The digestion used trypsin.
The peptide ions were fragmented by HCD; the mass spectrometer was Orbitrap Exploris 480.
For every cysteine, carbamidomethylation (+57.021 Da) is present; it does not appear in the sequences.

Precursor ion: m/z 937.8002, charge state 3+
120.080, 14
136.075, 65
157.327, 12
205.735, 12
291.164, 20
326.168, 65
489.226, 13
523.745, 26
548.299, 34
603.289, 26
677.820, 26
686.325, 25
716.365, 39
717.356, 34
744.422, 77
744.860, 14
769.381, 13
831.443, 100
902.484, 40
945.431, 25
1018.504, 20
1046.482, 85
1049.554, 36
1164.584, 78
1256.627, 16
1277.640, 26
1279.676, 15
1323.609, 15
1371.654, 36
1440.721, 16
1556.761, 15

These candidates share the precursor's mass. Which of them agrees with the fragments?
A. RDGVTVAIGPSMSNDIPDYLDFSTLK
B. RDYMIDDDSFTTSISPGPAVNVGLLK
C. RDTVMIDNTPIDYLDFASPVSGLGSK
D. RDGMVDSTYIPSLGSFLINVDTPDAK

C fits best.

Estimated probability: 0.99
Peak labels: y(3) at 291.164; y(6) at 548.299; y(8) at 744.422; y(9) at 831.443; y(10) at 902.484; y(11) at 1049.554; y(12) at 1164.584; y(13) at 1277.640; y(14) at 1440.721; b(5) at 603.289; b(6) at 716.365; b(8) at 945.431; b(9) at 1046.482; b(9)²⁺ at 523.745; b(11) at 1256.627; b(12) at 1371.654; b(12)²⁺ at 686.325; y(15)-H2O²⁺ at 769.381; b(12)-NH3²⁺ at 677.820; int. PID at 326.168; int. PIDY at 489.226; imm(F) at 120.080; imm(Y) at 136.075